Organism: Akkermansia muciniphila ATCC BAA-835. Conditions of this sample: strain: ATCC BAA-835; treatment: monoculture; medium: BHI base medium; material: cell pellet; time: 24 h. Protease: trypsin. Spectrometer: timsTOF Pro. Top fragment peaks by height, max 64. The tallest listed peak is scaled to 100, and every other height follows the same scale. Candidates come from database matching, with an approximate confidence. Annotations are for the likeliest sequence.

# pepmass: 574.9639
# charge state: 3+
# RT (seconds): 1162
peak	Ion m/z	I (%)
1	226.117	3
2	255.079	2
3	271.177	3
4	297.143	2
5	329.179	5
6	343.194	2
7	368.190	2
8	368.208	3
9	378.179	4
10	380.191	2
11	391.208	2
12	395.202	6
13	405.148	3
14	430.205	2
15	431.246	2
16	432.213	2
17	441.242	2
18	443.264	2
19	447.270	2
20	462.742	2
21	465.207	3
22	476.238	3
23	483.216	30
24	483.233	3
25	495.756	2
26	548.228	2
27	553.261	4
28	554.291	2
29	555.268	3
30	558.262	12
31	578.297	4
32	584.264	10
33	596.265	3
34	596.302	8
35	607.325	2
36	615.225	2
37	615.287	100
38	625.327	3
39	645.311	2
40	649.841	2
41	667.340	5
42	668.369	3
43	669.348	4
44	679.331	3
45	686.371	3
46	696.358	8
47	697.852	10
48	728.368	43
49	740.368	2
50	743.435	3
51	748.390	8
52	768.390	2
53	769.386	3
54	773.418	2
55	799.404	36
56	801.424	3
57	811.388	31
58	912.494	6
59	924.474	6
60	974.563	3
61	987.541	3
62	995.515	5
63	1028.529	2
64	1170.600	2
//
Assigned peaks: 615.287 [y5+] | 728.368 [y6+] | 799.404 [y7+] | 811.388 [b8+] | 483.216 [int. PQAAD] | 558.262 [y4+] | 697.852 [y13++] | 748.390 [y14++] | 596.302 [int. PQAADI] | 696.358 [b7+] | 924.474 [b9+] | 395.202 [y3+] | 912.494 [y8+] | 329.179 [b3+] | 995.515 [b10+] | 378.179 [y3-NH3+] | 679.331 [b7-NH3+] | 668.369 [a7+] | 226.117 [int. PQ] | 625.327 [b6+] | 368.190 [int. PQAA] | 554.291 [b5+] | 607.325 [b6-H2O+]
Best candidate: NITPQAADIALGYYGR, probability 99%
Mods: none; Molecular formula: C77H119N21O24; Matched intensity: 74%; Backbone bonds with an ion: 11 of 15; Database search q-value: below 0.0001; Taxon: Akkermansia muciniphila